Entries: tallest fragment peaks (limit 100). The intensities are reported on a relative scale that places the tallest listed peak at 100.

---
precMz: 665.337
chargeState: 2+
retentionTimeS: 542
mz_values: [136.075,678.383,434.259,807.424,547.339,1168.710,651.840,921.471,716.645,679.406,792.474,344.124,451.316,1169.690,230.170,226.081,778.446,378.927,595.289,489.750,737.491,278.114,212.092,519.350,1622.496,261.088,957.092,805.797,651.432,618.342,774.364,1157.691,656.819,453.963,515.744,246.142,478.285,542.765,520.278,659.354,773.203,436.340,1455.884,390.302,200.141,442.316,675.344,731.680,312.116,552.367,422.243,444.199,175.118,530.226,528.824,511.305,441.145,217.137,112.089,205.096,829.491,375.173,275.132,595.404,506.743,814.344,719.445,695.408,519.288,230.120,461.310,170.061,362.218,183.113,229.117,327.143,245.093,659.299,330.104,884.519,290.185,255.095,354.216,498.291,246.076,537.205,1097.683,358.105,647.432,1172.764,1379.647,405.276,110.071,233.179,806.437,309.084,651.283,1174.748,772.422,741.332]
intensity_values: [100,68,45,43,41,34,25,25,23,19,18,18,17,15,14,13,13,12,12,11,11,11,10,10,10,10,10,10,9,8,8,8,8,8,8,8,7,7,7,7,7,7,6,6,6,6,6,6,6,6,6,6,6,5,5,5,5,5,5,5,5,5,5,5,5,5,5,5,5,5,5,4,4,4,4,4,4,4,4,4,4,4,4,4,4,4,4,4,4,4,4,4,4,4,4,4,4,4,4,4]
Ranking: {"(+304.21)-EIMENYNI": 0.95}
Modifications: a TMTpro tag on the N-terminus
Formula: C52[13C]7H93N11[15N]2O19S
Observed mass: 1328.659 Da
Specificity: one end was not made by the enzyme
Order not fixed by the main ion series: N7-I8
Labelled peaks: 136.075 Y immonium; 229.117 y2-17; 246.142 y2; 434.259 b1; 519.350 a2; 547.339 b2; 656.819 p-17^2; 678.383 b3; 807.424 b4; 921.471 b5

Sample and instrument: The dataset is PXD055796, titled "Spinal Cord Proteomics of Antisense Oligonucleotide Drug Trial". Taxonomy: Homo sapiens. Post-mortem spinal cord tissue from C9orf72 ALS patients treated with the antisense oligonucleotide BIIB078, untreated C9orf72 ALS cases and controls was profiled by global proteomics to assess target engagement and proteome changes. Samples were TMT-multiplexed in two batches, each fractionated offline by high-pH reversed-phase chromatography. Digestion: trypsin. Acquired on Orbitrap Astral with HCD.